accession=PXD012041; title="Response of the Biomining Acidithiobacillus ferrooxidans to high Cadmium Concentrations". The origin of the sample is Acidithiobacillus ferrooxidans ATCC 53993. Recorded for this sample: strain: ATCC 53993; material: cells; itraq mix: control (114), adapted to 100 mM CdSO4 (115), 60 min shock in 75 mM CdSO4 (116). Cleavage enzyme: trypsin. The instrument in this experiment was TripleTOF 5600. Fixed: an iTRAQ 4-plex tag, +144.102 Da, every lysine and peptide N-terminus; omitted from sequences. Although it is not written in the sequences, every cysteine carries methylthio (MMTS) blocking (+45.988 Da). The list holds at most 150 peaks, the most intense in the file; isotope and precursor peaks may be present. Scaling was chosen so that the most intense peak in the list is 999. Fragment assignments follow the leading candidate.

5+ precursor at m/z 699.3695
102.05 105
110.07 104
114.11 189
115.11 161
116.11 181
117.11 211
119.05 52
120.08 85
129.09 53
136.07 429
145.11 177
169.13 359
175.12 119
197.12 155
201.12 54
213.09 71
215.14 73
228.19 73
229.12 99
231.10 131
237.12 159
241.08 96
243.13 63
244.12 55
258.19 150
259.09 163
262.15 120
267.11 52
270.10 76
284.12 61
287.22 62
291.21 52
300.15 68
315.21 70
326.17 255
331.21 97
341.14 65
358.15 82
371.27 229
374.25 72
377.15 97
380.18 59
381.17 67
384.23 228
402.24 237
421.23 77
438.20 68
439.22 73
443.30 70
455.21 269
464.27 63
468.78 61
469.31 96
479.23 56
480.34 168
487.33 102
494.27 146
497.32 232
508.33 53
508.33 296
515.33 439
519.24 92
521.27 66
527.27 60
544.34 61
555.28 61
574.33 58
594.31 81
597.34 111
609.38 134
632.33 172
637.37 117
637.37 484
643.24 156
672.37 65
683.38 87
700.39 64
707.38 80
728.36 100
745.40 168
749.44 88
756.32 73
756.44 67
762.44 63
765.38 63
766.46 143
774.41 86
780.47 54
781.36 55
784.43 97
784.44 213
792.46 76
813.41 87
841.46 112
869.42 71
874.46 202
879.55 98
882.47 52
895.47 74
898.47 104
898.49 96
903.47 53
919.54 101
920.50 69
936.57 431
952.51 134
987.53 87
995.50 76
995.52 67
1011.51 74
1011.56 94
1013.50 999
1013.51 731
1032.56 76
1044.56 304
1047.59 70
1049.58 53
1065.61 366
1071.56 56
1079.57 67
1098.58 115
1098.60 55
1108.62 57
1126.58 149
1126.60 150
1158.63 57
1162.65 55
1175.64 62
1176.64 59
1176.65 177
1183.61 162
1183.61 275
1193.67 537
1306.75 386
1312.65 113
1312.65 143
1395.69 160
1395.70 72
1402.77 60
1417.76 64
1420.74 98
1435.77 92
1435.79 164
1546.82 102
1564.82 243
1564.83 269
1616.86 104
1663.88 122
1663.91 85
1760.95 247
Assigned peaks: y1 (175.12), y3 (331.21), y4 (494.27), y5 (766.46), y6 (879.55), y7 (936.57), y7++ (468.78), y8 (1065.61), y9 (1193.67), y9++ (597.34), y10 (1306.75), y11 (1435.79), y12 (1564.83), y13 (1663.91), y14 (1760.95), b1 (258.19), b2 (371.27), b3 (508.33), b4 (637.37), b5 (784.44), b6 (841.46), b6++ (421.23), b7 (898.49), b8 (1013.51), b9 (1126.60), b10 (1183.61), b11 (1312.65), y5-NH3 (749.44), y7-NH3 (919.54), y8-H2O (1047.59), y9-NH3 (1176.65), y12-H2O (1546.82), y12-NH3++ (774.41), b8-H2O (995.50), b12-H2O (1395.70), a3 (480.34), a4 (609.38), a9 (1098.60), int. DI-CO (201.12), int. ET-H2O (213.09), int. DI (229.12), int. ET (231.10), int. EE-H2O (241.08), int. EE (259.09), int. HE (267.11), int. IGE (300.15), int. PVE (326.17), int. FGGD (377.15), int. PVEE (455.21), immonium E (102.05), immonium H (110.07), immonium F (120.08), immonium Y (136.07), intact tag (145.11), tag reporter (114.11), tag reporter (115.11), tag reporter (116.11), tag reporter (117.11)
Top hit: IIHEFGGDIGETYGVPVEEIQEGIKYGVR 0.99
Mods: only the fixed ones; Elemental formula: C153[13C]6H246N38[15N]2O48; Monoisotopic mass: 3491.8180 Da; Matched intensity: 51%; Cleavages seen: 24 of 28; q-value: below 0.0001; Neutral mass: 3491.811 Da; Stretches of unproven order: T12-V15, G27-V28